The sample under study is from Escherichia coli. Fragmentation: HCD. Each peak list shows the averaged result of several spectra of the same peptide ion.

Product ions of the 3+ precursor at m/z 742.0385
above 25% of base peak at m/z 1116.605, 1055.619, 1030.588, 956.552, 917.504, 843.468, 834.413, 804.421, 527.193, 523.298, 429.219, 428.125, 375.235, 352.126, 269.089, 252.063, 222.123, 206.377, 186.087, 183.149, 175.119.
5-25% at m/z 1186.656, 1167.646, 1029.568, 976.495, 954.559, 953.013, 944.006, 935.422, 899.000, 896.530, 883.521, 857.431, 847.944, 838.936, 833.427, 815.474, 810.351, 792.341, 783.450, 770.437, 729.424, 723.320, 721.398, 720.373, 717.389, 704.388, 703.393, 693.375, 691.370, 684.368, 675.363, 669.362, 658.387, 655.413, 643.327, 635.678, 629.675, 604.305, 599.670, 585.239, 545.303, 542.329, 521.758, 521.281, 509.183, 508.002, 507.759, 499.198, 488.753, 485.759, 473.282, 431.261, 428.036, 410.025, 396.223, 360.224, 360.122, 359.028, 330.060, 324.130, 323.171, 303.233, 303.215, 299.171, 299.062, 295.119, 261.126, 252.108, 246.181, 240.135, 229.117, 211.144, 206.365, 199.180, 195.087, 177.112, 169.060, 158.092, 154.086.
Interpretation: ANPLY[Phospho]QK[Hex]HIISINDLSR
Probability: 99%
Modifications: phosphorylation on Y5 and a hexose on K7
Formula: C94H155N26O34P
Intensity explained: 18%
Cleavages seen: 10 of 16
From protein: Aspartate carbamoyltransferase catalytic subunit (pyrB, P0A786)
Position in protein: 2-18
Organism: Escherichia coli
Residues the ladder does not order: A1-N2, P3-L4, Y5-K7, N13-D14, L15-S16
Explained peaks: 158.092 a2 | 169.060 b2-NH3 | 175.119 y1 | 186.087 b2 | 375.235 y3 | 396.223 b4 | 604.305 y5 | 717.389 y6 | 804.421 y7 | 917.504 y8 | 1030.588 y9 | 1167.646 y10